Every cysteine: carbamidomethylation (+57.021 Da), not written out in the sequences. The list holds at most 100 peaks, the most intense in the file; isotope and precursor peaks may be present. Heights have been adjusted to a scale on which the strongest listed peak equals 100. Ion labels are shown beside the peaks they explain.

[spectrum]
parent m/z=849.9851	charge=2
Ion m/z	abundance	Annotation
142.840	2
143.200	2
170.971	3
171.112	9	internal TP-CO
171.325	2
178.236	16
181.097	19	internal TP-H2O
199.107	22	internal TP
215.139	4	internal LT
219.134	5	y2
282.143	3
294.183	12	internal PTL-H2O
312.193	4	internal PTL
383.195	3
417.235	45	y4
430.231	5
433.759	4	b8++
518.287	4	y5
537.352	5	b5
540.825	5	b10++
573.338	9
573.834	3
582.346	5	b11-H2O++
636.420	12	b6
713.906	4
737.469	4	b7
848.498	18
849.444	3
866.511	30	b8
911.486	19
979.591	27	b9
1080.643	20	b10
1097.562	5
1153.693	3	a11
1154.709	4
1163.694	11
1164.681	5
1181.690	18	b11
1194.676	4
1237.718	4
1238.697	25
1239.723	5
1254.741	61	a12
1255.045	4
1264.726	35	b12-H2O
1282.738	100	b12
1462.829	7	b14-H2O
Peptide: RGPIIVTELTTTPTLS
Posterior probability: 0.99
Other candidates: nothing close
Mods: none | Formula: C75H131N19O25 | Monoisotopic mass: 1697.9564 Da | Mass error: -0.4 ppm | Bonds covered: 9 of 15 | Neutral mass: 1697.956 Da | Termini: one end was not made by the enzyme | Order not fixed by the main ion series: R1-I5, P13-T14, L15-S16

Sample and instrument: Species in the dataset: Spodoptera frugiperda and Trichoplusia ni. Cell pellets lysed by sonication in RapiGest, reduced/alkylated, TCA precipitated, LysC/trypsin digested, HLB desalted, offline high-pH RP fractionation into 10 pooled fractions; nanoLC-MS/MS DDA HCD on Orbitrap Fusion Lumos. Experimental condition: strain: High Five; material: cells; extract: tryptic peptides, high pH reversed-phase prefractionated; method: MaxQuant Andromeda peak list, HCD FTMS. For digestion, trypsin was used. The peak lists were processed by MaxQuant, which moves fragments of known charge to their 1+ m/z.